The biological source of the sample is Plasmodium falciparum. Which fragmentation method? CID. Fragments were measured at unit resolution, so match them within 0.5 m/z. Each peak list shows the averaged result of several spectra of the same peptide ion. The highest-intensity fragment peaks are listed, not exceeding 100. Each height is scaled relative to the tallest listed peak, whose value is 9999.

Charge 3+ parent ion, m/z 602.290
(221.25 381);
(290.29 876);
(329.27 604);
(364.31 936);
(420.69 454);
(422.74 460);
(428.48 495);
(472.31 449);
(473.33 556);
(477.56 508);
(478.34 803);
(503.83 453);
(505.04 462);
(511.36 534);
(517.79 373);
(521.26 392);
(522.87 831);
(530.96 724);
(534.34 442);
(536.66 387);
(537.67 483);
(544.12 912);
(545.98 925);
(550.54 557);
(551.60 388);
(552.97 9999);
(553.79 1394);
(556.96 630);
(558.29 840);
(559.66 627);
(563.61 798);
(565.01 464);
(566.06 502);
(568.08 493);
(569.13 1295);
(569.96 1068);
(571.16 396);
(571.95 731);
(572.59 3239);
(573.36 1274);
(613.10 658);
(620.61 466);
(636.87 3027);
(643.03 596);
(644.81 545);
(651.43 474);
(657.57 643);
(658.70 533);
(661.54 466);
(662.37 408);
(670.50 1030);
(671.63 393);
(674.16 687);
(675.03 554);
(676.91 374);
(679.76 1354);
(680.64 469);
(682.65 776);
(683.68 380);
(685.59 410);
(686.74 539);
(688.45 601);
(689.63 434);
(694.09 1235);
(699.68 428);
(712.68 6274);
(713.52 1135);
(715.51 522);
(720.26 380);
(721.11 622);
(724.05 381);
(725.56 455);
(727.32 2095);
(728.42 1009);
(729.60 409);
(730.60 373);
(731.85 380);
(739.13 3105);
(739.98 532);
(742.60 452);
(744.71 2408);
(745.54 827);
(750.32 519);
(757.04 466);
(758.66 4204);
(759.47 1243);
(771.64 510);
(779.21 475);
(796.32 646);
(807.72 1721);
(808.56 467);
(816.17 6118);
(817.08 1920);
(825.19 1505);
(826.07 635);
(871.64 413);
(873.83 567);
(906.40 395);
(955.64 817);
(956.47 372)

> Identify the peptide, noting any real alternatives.
RGDIC[+57.0215]IC[+57.0215]NAAVREDR
Reliability: 0.98

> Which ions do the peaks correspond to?
290.29 is y2, 329.27 is b3, 545.98 is y9^2, 558.29 is y4-17, 694.09 is b12^2, 727.32 is y6-18, 728.42 is y6-18 M+1, 739.13 is y12^2, 758.66 is b13^2, 816.17 is b14^2, 825.19 is y14^2

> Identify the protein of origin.
Purine nucleoside phosphorylase (PNP, Q8I3X4), residues 102 to 116.

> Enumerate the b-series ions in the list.
b3, b12, b13 and b14.